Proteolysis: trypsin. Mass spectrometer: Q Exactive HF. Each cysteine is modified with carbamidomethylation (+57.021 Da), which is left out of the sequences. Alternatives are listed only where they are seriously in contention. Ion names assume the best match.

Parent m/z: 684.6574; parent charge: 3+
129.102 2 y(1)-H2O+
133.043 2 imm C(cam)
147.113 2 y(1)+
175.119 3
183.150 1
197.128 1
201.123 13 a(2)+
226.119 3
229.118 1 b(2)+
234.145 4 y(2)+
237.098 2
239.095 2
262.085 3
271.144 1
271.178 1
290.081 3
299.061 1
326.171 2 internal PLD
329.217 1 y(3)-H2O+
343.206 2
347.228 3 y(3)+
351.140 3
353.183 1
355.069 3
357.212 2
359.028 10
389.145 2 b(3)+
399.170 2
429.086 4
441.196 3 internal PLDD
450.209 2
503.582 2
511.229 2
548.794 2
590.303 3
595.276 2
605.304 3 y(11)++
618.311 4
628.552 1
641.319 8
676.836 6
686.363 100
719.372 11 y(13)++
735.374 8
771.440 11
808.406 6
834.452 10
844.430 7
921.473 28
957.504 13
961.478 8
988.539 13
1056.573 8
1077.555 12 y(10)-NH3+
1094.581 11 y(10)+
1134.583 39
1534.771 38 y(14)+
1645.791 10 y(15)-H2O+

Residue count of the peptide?
A total of 18 residues.

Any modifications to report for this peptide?
Negative.

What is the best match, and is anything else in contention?
* DICEPLDDGTKDQAFISK - 99%

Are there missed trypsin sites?
1 found, after K11.

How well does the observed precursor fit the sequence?
Using the theoretical m/z of 684.6579, one obtains an error of -0.7 ppm.